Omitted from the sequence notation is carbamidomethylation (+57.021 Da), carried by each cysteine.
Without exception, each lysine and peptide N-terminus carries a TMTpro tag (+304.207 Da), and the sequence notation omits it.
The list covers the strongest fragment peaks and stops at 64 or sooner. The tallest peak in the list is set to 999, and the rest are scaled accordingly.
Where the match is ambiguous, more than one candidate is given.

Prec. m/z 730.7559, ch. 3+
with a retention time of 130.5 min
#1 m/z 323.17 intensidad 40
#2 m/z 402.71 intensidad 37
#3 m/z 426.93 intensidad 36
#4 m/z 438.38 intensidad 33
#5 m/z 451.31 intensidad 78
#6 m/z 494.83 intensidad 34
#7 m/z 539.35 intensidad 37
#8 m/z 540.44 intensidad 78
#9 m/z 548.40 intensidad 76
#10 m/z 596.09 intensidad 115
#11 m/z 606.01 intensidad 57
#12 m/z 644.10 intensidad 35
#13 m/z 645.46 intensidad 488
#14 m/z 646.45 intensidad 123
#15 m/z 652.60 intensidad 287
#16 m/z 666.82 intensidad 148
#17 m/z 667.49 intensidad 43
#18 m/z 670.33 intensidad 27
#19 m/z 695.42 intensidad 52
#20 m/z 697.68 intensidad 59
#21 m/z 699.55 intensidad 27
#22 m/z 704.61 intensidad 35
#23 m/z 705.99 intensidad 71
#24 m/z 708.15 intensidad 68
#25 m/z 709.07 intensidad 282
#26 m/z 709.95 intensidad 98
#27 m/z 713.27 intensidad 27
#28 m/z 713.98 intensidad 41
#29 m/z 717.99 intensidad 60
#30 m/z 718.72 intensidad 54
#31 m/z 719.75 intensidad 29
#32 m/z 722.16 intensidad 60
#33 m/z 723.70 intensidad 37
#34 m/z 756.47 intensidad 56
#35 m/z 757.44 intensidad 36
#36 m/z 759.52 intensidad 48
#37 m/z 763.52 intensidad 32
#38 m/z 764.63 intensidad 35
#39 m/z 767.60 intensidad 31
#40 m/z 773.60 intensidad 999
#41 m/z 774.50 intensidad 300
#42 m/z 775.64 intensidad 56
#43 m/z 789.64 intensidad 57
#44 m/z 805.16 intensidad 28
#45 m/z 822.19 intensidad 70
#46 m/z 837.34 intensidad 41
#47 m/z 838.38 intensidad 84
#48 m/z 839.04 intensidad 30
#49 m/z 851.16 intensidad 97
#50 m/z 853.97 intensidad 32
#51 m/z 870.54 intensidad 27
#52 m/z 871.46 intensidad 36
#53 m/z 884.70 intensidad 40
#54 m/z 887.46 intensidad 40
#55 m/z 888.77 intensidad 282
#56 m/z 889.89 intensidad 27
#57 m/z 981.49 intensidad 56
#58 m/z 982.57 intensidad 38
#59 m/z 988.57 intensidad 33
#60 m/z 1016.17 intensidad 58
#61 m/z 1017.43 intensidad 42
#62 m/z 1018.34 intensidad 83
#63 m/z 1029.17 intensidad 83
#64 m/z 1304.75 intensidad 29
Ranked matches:
* LSCFHQLLLEPPK [99%]
Modifications: only the fixed ones
Elemental formula: C89[13C]14H166N20[15N]4O25S
Monoisotopic mass: 2189.2528 Da
Matched intensity: 47%
Bonds covered: 8 of 12
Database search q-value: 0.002
Protein match: Serine/threonine-protein phosphatase 6 regulatory subunit 1 (PPP6R1, Q9UPN7)
Species: Homo sapiens
Residues whose order the peaks leave open: L1-C3, F4-Q6
Peak identities:
#1 m/z 323.17 intensidad 40 [?]
#2 m/z 402.71 intensidad 37 [?]
#3 m/z 426.93 intensidad 36 [?]
#4 m/z 438.38 intensidad 33 [?]
#5 m/z 451.31 intensidad 78 [y1]
#6 m/z 494.83 intensidad 34 [?]
#7 m/z 539.35 intensidad 37 [b6(2+)]
#8 m/z 540.44 intensidad 78 [?]
#9 m/z 548.40 intensidad 76 [y2]
#10 m/z 596.09 intensidad 115 [b7(2+)]
#11 m/z 606.01 intensidad 57 [?]
#12 m/z 644.10 intensidad 35 [?]
#13 m/z 645.46 intensidad 488 [y3]
#14 m/z 646.45 intensidad 123 [y3 isotope]
#15 m/z 652.60 intensidad 287 [b8(2+)]
#16 m/z 666.82 intensidad 148 [?]
#17 m/z 667.49 intensidad 43 [?]
#18 m/z 670.33 intensidad 27 [?]
#19 m/z 695.42 intensidad 52 [?]
#20 m/z 697.68 intensidad 59 [?]
#21 m/z 699.55 intensidad 27 [?]
#22 m/z 704.61 intensidad 35 [?]
#23 m/z 705.99 intensidad 71 [?]
#24 m/z 708.15 intensidad 68 [?]
#25 m/z 709.07 intensidad 282 [b9(2+)]
#26 m/z 709.95 intensidad 98 [?]
#27 m/z 713.27 intensidad 27 [?]
#28 m/z 713.98 intensidad 41 [?]
#29 m/z 717.99 intensidad 60 [?]
#30 m/z 718.72 intensidad 54 [?]
#31 m/z 719.75 intensidad 29 [?]
#32 m/z 722.16 intensidad 60 [?]
#33 m/z 723.70 intensidad 37 [?]
#34 m/z 756.47 intensidad 56 [y4-H2O]
#35 m/z 757.44 intensidad 36 [?]
#36 m/z 759.52 intensidad 48 [?]
#37 m/z 763.52 intensidad 32 [y10(2+)]
#38 m/z 764.63 intensidad 35 [?]
#39 m/z 767.60 intensidad 31 [?]
#40 m/z 773.60 intensidad 999 [b10(2+)]
#41 m/z 774.50 intensidad 300 [?]
#42 m/z 775.64 intensidad 56 [?]
#43 m/z 789.64 intensidad 57 [?]
#44 m/z 805.16 intensidad 28 [?]
#45 m/z 822.19 intensidad 70 [b11(2+)]
#46 m/z 837.34 intensidad 41 [?]
#47 m/z 838.38 intensidad 84 [?]
#48 m/z 839.04 intensidad 30 [?]
#49 m/z 851.16 intensidad 97 [?]
#50 m/z 853.97 intensidad 32 [?]
#51 m/z 870.54 intensidad 27 [?]
#52 m/z 871.46 intensidad 36 [?]
#53 m/z 884.70 intensidad 40 [?]
#54 m/z 887.46 intensidad 40 [?]
#55 m/z 888.77 intensidad 282 [?]
#56 m/z 889.89 intensidad 27 [?]
#57 m/z 981.49 intensidad 56 [?]
#58 m/z 982.57 intensidad 38 [?]
#59 m/z 988.57 intensidad 33 [?]
#60 m/z 1016.17 intensidad 58 [?]
#61 m/z 1017.43 intensidad 42 [?]
#62 m/z 1018.34 intensidad 83 [?]
#63 m/z 1029.17 intensidad 83 [?]
#64 m/z 1304.75 intensidad 29 [?]

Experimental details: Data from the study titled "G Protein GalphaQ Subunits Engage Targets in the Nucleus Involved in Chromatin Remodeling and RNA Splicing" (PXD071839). Organism of origin: Homo sapiens. Conditions of this sample: strain: HEK293A; material: cells; extract: streptavidin pulldown of biotinylated proteins; multiplexed conditions: Galphaq(Q209L)-TurboID, Galphaq(wild type)-TurboID, TurboID-CaaX control. Enzyme used for proteolysis: trypsin. MS/MS on Orbitrap Fusion, fragmentation by CID. MS2 resolution: low (0.5 m/z tolerance).